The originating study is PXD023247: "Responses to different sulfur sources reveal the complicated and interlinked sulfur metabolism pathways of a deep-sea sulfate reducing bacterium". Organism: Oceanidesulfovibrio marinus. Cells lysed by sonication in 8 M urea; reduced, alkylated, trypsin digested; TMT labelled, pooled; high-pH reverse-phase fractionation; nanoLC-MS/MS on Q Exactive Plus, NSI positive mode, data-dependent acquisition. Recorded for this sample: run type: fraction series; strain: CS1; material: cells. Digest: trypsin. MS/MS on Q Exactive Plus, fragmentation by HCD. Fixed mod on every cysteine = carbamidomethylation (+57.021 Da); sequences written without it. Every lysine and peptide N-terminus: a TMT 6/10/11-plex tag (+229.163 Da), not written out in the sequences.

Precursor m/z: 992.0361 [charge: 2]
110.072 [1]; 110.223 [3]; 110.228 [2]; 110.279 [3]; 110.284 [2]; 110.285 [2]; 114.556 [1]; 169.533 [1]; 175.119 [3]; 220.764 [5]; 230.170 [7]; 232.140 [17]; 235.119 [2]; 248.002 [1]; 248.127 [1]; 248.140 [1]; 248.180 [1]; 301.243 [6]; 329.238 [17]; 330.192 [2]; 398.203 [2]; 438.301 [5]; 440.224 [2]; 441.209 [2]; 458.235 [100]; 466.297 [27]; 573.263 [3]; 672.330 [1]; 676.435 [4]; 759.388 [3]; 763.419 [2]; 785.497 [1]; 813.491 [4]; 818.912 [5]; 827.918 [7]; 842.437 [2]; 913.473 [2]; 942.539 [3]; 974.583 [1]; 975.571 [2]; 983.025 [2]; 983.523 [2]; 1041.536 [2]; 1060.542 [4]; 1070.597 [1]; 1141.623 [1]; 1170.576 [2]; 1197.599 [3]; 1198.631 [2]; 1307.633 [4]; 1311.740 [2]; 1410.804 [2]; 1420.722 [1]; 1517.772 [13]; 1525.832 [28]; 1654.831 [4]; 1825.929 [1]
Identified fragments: y1 +R (175.119) | y2 +G (232.140) | y4 +PE (458.235) | y5 +D (573.263) | y6 +V (672.330) | y8 +GI (842.437) | y9 +A (913.473) | y10 +Q (1041.536) | y11 +E (1170.576) | y12 +H (1307.633) | y13 +L (1420.722) | y14 +P (1517.772) | y14^2 (759.388) | y15 +H (1654.831) | y15^2 (827.918) | b1 +V (329.238) | b2 +H (466.297) | b4 +PL (676.435) | b5 +H (813.491) | b6 +E (942.539) | b7 +Q (1070.597) | b8 +A (1141.623) | b10 +GI (1311.740) | b11 +V (1410.804) | b12 +D (1525.832) | b12^2 (763.419) | y4-18 (440.224) | y4-17 (441.209) | y15-18^2 (818.912) | a1 (301.243) | a2 (438.301) | a5 (785.497) | precursor-18^2 (983.025) | precursor-17^2 (983.523) | internal-HP (235.119) | imm(H) (110.072) | cleaved tag (230.170)
Possible sequences:
  VHPLHEQAGIVDPEGR, firm
PTMs: only the fixed ones
Chemical formula: C84[13C]4H140N25[15N]O26
Cleavages seen: 13 of 15
Neutral mass: 1982.058 Da
Residues whose order the peaks leave open: G9-I10, P13-E14